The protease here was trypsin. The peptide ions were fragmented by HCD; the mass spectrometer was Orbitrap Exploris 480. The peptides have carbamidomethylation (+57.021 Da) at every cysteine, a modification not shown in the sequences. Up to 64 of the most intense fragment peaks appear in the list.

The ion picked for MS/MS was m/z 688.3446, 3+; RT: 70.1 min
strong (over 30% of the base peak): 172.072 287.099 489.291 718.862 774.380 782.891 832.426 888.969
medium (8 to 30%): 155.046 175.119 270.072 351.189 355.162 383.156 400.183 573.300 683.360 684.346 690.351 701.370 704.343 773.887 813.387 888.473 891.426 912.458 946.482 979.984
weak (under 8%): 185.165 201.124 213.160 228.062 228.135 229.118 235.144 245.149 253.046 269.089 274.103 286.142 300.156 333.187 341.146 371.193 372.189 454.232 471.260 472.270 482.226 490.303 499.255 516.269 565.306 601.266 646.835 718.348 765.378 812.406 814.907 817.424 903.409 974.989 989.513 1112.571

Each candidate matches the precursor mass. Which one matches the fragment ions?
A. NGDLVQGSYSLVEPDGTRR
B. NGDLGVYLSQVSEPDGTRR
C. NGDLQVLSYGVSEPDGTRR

Answer A: NGDLVQGSYSLVEPDGTRR.

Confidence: near certain
Explained peaks:
155.046,b(2)-NH3
172.072,b(2)
175.119,y(1)
185.165,internal LV-CO
201.124,internal SL
213.160,internal LV
228.135,internal VQ
229.118,internal DL
245.149,y(4)^2
269.089,b(3)-H2O
270.072,b(3)-NH3
274.103,internal DGT
286.142,internal GDL
287.099,b(3)
351.189,y(6)^2
372.189,a(4)
383.156,b(4)-NH3
400.183,b(4)
471.260,a(5)
482.226,b(5)-NH3
489.291,y(4)
499.255,b(5)
565.306,y(10)^2
646.835,y(11)^2
683.360,y(6)-H2O
684.346,y(6)-NH3
690.351,y(12)^2
701.370,y(6)
718.862,y(13)^2
773.887,y(14)-H2O^2
774.380,y(14)-NH3^2
782.891,y(14)^2
812.406,y(7)-H2O
813.387,y(7)-NH3
832.426,y(15)^2
888.969,y(16)^2
912.458,y(8)-NH3
946.482,y(17)^2
974.989,y(18)^2
1112.571,y(10)-NH3